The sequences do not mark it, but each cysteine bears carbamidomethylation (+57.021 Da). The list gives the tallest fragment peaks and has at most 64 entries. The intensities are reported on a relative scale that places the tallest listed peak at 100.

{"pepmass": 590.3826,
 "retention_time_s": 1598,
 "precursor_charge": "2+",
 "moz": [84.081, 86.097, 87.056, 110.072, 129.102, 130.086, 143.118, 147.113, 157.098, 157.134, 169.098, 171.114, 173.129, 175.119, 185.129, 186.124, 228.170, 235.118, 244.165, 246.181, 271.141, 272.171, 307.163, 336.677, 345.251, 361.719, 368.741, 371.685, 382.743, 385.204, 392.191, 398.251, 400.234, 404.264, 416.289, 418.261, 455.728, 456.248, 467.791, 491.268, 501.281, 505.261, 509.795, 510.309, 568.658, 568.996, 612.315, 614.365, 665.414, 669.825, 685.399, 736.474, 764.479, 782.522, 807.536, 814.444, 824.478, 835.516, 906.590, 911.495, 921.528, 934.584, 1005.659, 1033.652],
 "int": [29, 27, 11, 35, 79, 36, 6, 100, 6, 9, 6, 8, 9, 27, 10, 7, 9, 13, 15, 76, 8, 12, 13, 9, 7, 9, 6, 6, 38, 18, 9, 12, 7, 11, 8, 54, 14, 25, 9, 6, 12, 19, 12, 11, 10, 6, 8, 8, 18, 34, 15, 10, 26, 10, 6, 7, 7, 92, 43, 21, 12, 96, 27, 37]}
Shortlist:
  LAGRPAVVAVVK (high)
Monoisotopic mass: 1178.7499 Da; Mass error: +0.6 ppm; Explained intensity: 64%; Cleavages seen: 7 of 11; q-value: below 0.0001; Protein: Alanine--tRNA ligase (alaS, Q0RF65); Organism: Frankia alni; Neutral mass: 1178.751 Da; Order not shown by the fragments: L1-A2, G3-R4, P5-V7
What each peak is:
147.113	y(1)
934.584	b(10)
835.516	b(9)
129.102	y(1)-H2O
246.181	y(2)
418.261	b(9)^2
906.590	a(10)
382.743	b(8)^2
1033.652	b(11)
130.086	y(1)-NH3
84.081	immonium K-NH3
1005.659	a(11)
86.097	immonium L/I
764.479	b(8)
665.414	b(7)
398.251	b(4)
185.129	b(2)
228.170	y(2)-H2O
467.791	b(10)^2
157.134	a(2)
171.114	int. AV
416.289	y(4)
345.251	y(3)
143.118	int. AV-CO
169.098	int. PA
Apparently also in the isolation window: VGNPEALTGPAR (2+, m/z 591.32): b(2) 157.098, y(1) 175.119, b(3) 271.141, y(5) 501.281, y(6) 614.365, y(7) 685.399, y(8) 814.444, y(9) 911.495

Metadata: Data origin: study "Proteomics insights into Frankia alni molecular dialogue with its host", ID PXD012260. The sample is from Frankia alni ACN14a. Conditions of this sample: strain: ACN14a. Digestion: trypsin. Instrument of acquisition: Q Exactive.